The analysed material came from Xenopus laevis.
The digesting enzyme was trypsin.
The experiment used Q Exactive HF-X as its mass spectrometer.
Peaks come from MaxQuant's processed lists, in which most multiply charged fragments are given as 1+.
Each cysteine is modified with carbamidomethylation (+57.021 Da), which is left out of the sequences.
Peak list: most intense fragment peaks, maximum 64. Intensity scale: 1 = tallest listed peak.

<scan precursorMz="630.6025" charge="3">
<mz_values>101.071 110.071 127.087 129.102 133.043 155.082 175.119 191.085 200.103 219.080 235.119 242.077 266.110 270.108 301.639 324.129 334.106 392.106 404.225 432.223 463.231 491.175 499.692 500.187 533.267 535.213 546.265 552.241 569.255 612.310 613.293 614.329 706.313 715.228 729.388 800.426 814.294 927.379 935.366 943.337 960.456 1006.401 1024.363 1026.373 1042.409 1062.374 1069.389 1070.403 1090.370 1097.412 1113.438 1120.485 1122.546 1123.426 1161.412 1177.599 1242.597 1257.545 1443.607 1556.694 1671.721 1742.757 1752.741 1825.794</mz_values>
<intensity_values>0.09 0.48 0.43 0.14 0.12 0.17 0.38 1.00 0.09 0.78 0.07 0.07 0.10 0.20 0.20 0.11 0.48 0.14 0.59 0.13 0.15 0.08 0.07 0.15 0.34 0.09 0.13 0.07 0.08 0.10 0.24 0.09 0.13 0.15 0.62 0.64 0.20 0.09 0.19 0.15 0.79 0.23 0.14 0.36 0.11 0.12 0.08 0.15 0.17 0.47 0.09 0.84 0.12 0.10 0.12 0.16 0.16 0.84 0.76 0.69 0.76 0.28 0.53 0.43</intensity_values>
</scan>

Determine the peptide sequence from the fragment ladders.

The precursor at m/z 630.6025, charge 3+, has a neutral mass of 1888.786 Da.

The y series goes from the C-terminus, and its starting value is water plus a proton (19.018):
y1 175.119: +156.101 = R
y3 404.225: +229.106 = maybe Q + T; order not shown
y4 533.267: +129.042 = E
y6 729.388: +196.121 = maybe P + V; order not shown
y7 800.426: +71.038 = A
y8 960.456: +160.030 = C(+57.02)
y9 1120.485: +160.029 = C(+57.02)
y10 1257.545: +137.060 = H
y(n) 1443.607: +186.062 = maybe W, or A + D, or E + G; order not shown
y(n) 1556.694: +113.087 = L/I
y(n) 1671.721: +115.027 = D
y(n) 1742.757: +71.036 = A
Between the last y ion and the whole peptide (MH+): 147.04 = M(+15.99)

b series read N-terminus first; origin at a proton (1.007):
b2 219.080: +218.073 = maybe A + M(+15.99), or M + S; order not shown
b3 334.106: +115.026 = D
b(n) 1090.370: +756.264 = an unassigned stretch
b(n) 1161.412: +71.042 = A

These singly charged ions give only part of the sequence: M[Oxidation]ADL<gap 186.062>HCCA<gap 196.121>E<gap 229.106>R. L stands for leucine or isoleucine, which have the same mass.

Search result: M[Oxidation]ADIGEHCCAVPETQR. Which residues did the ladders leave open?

Gap 186.062 -> GE (186.064)
Gap 196.121 -> VP (196.121)
Gap 229.106 -> TQ (229.106)
Peptide mass: 1888.787 Da (calculated).

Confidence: very high
Ions assigned: 191.085 is a2; 1257.545 is y10; 1120.485 is y9; 960.456 is y8; 219.080 is b2; 1671.721 is y14; 1443.607 is y12; 1556.694 is y13; 800.426 is y7; 729.388 is y6; 404.225 is y3; 334.106 is b3; 110.071 is imm H; 1097.412 is b10-CH4SO; 175.119 is y1; 1026.373 is b9-CH4SO; 533.267 is y4; 1742.757 is y15; 613.293 is y5-NH3; 270.108 is b3-CH4SO; 155.082 is b2-CH4SO; 1090.370 is b9; 392.106 is internal CCA; 706.313 is b7-CH4SO; 1161.412 is b10; 133.043 is imm C(cam); 1062.374 is a9; 324.129 is internal GEH; 612.310 is y5-H2O; 101.071 is imm Q; 491.175 is internal CCAV; 569.255 is b6-CH4SO